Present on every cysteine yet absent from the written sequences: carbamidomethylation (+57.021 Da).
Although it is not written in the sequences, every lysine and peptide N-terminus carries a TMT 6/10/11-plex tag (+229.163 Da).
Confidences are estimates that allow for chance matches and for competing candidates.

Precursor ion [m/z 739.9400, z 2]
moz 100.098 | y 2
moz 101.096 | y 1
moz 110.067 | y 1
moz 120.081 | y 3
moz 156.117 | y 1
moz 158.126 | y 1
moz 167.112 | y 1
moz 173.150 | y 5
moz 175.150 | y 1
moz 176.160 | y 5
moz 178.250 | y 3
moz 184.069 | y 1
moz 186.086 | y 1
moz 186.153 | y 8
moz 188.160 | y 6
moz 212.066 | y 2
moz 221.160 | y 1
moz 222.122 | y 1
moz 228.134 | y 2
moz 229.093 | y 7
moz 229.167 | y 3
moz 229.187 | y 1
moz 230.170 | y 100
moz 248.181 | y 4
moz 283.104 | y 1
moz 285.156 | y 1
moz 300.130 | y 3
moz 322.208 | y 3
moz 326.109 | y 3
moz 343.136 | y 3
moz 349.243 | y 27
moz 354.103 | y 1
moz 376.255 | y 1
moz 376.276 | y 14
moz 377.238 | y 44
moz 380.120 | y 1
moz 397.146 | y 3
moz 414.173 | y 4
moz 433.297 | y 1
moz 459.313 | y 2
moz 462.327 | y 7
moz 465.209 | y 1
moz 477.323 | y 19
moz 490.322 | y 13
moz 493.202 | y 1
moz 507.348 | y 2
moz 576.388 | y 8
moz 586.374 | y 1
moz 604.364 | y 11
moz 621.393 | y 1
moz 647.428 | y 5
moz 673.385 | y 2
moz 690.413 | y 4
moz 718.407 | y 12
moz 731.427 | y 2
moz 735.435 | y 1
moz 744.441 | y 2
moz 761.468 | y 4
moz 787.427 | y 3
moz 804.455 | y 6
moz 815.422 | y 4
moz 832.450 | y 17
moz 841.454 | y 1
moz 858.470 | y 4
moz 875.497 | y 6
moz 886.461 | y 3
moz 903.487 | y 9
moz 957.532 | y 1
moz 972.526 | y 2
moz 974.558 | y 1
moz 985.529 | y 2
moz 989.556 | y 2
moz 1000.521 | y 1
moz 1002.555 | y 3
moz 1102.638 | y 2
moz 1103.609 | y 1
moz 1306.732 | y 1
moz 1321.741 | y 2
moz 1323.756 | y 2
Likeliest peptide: FINNNAVTK (confidence 0.99)
Formula: C61[13C]8H113N15[15N]2O18; Error: -0.3 ppm; Protein: Cullin-1 (CUL1, Q13616); Measured neutral mass: 1477.865 Da; Order not shown by the fragments: none
Interpreted peaks: Imm-F at 120.08 | internal-NA at 186.09 | internal-IN at 228.13 | internal-NN at 229.09 | intact tag at 230.17 | internal-NAV at 285.16 | internal-NNA at 300.13 | internal-NNN at 343.14 | a1 at 349.24 | y1 at 376.28 | b1 at 377.24 | internal-NNNA at 414.17 | y2-H2O at 459.31 | a2 at 462.33 | y2 at 477.32 | b2 at 490.32 | y3 at 576.39 | b3 at 604.36 | y4 at 647.43 | a4 at 690.41 | b4 at 718.41 | p-NH3^2 at 731.43 | y5-NH3 at 744.44 | y5 at 761.47 | a5 at 804.46 | b5-NH3 at 815.42 | b5 at 832.45 | a6 at 875.50 | b6-NH3 at 886.46 | b6 at 903.49 | y7-NH3 at 972.53 | a7 at 974.56 | b7-NH3 at 985.53 | y7 at 989.56 | b7 at 1002.56 | y8 at 1102.64 | b8 at 1103.61

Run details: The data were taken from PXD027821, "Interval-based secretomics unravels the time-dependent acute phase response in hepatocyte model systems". The sample was taken from Homo sapiens. Sample details: material: secretome (cell culture supernatant). Proteins were cut into peptides with trypsin. Acquired on Q Exactive.